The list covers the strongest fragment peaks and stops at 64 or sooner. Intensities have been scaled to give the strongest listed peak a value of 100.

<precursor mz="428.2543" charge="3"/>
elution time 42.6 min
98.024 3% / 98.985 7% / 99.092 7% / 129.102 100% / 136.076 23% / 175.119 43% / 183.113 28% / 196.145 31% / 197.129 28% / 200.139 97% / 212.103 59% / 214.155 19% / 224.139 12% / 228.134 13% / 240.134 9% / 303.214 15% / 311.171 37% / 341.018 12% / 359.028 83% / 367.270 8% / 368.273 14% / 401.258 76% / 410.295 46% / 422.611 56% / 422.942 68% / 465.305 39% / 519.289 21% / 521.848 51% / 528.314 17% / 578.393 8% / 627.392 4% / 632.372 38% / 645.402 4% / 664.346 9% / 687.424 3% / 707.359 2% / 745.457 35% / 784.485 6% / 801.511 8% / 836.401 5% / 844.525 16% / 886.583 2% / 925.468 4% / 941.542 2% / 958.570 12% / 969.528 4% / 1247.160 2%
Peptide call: NLPNVIISEKR
ID confidence: 0.99
Alternatives: n/a
Elemental formula: C56H99N17O17; Theoretical neutral mass: 1281.7405 Da; Mass error: +0.5 ppm; Bond coverage: 8 of 10; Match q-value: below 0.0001; Measured neutral mass: 1281.741 Da
Peak assignments: 175.119: y1; 200.139: a2; 228.134: b2; 303.214: y2; 311.171: internal-PNV; 519.289: y4; 528.314: y9^2+; 632.372: y5; 745.457: y6; 844.525: y7; 941.542: y8-NH3; 958.570: y8

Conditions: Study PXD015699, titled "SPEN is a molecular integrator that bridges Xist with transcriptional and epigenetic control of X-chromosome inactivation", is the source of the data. Taxonomy: Mus musculus. Sample conditions: material: nuclear extract; extract: GFP-trap immunoprecipitate. The enzyme used for digestion was trypsin. Instrument = Q Exactive HF-X; fragmentation = HCD.